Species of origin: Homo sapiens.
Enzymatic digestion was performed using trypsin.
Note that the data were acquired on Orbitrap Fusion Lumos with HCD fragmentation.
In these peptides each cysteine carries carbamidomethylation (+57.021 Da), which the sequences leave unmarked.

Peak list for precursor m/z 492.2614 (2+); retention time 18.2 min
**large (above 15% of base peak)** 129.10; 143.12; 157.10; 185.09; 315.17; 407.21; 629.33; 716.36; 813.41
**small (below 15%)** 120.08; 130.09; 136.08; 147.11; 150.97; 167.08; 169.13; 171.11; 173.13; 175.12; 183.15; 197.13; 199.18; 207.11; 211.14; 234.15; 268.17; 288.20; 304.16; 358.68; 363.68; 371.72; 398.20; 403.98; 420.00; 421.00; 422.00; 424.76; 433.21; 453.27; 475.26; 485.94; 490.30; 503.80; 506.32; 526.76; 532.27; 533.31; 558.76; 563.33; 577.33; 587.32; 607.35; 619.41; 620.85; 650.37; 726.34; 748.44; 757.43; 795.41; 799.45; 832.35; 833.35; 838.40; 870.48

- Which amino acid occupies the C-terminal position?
  Arginine, symbol R.

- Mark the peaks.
    143.12 a2
  157.10 internal PS-CO
  167.08 internal PS-H2O
  169.13 internal PV-CO
  171.11 b2
  175.12 y1
  183.15 internal LP-CO
  185.09 internal PS
  197.13 internal PV
  211.14 internal LP
  268.17 b3
  304.16 y2
  315.17 y5^2
  358.68 y6^2
  398.20 y7-H2O^2
  407.21 y7^2
  433.21 y3
  532.27 y4
  533.31 b6-H2O
  629.33 y5
  716.36 y6
  795.41 y7-H2O
  813.41 y7

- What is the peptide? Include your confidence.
  GLPSPVEER
Certainty: very high, 99%

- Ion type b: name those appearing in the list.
  b2 and b3.